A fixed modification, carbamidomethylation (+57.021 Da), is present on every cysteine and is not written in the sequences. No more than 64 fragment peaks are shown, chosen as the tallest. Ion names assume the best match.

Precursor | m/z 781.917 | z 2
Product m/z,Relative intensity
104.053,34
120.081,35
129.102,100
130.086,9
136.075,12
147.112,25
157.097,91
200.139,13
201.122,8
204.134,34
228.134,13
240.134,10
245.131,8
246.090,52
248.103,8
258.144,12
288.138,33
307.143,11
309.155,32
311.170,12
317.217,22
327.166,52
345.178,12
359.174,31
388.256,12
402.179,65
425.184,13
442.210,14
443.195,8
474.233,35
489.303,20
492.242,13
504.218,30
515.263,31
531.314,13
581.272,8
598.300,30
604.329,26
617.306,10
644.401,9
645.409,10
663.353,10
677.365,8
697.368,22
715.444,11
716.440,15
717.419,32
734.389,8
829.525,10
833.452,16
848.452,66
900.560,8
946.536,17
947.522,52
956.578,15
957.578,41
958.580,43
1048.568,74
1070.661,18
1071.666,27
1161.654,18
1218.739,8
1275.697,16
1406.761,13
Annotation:
104.053	M immonium
129.102	a1
130.086	y1-NH3
147.112	y1
157.097	b1
200.139	int(NL-CO)
201.122	int(TV)
204.134	y2
228.134	int(NL)
245.131	int(ML)
246.090	int(MN)
288.138	b2
317.217	y3
359.174	int(MNL)
388.256	y4
402.179	b3
489.303	y5
515.263	b4
598.300	b5-H2O
604.329	y6
697.368	b6-H2O
717.419	y7
848.452	y8
947.522	y9
1048.568	y10
1161.654	y11
1275.697	y12
Proposed sequence: [Carbamyl]-IMNLTVMLDTALGK (99%)
Formula: C67H119N17O21S2; Monoisotopic mass: 1561.8208 Da; Intensity explained: 60%; Protein: NudC domain-containing protein 1 (NUDCD1, Q96RS6); Position in protein: 84-97; Taxon: Homo sapiens; Measured neutral mass: 1561.819 Da

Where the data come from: The biological source of the sample is Homo sapiens. The peptides result from digestion with trypsin. The technique used to fragment the peptides was HCD.